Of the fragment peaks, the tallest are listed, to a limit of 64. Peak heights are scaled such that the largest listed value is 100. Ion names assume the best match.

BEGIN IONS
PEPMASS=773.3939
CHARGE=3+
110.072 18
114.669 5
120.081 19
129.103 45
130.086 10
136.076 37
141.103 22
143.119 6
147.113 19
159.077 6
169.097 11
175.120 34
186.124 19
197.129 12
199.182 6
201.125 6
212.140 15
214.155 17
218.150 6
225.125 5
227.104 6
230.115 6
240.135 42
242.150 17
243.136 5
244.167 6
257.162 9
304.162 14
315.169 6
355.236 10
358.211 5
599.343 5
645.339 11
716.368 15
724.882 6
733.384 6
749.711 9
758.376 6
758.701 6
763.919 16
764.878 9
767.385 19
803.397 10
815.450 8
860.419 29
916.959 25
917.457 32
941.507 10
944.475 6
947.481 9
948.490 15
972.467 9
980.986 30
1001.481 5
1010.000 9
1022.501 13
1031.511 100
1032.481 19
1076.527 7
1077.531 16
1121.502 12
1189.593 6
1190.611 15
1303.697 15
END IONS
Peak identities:
1031.511	y17^2
240.135	b2-NH3
175.120	y1
917.457	y15^2 isotope
980.986	y16^2
860.419	y14^2
916.959	y15^2
120.081	b2-H2O^2
767.385	p-H2O^3
304.162	y2
1022.501	y17-H2O^2
1121.502	y9
803.397	y13^2
257.162	b2
749.711	y18^3
972.467	y16-NH3^2
315.169	internal INS
358.211	b3
Best candidate: AK[+57.0215]TQINSQLRPMMSELEER
Confidence in the match: 35%
Competing matches: something unlisted - 65%
Precursor neutral mass: 2317.160 Da

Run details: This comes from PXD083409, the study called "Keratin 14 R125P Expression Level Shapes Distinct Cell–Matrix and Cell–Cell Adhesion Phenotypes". The material is from Homo sapiens. Recorded for this sample: material: integrin adhesion complexes from keratinocytes; time: 72 h culture; extract: DTBP-crosslinked integrin adhesion complex isolation, in-gel trypsin digestion. Enzyme used for proteolysis: trypsin. The instrument was Q Exactive HF.